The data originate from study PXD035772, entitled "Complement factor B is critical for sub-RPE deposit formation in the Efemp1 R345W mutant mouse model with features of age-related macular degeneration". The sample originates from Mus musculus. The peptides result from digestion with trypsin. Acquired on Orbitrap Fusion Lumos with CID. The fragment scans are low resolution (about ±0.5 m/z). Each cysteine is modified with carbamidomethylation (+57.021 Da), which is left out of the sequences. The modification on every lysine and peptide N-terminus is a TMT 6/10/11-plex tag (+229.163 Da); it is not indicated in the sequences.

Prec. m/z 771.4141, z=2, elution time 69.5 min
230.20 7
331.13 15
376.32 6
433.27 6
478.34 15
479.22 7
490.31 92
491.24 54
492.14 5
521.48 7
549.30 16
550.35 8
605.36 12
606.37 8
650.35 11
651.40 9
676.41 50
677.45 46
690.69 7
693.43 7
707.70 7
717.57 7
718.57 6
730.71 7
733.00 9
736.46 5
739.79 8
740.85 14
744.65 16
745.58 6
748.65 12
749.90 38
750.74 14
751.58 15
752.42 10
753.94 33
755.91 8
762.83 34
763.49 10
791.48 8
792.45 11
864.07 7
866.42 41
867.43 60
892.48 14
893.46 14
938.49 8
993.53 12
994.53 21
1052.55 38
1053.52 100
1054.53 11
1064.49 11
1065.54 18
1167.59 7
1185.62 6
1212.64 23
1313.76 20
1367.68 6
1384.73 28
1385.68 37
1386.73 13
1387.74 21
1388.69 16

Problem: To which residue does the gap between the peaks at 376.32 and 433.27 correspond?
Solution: The gap amounts to 56.95; the matching residue is glycine (G) at residue mass 57.02.

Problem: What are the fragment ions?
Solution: 376.32 y1 +K; 433.27 y2 +G; 490.31 y3 +G; 605.36 y4 +D; 676.41 y5 +A; 791.48 y6 +D; 892.48 y7 +T; 993.53 y8 +T; 1064.49 y9 +A; 331.13 b1 +T; 478.34 b2 +F; 549.30 b3 +A; 650.35 b4 +T; 866.42 b6 +TD; 1052.55 b8 +AD; 521.48 a3; 762.83 parent-18(2+)

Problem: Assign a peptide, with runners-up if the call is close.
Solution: TFATTDADGGK (99%)

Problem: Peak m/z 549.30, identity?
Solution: The peak at m/z 549.30 belongs to b3, i.e. the first 3 residues (TFA), charge 1+.

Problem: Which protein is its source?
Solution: Myosin-3 (Myh3, P13541), residues 624 to 634.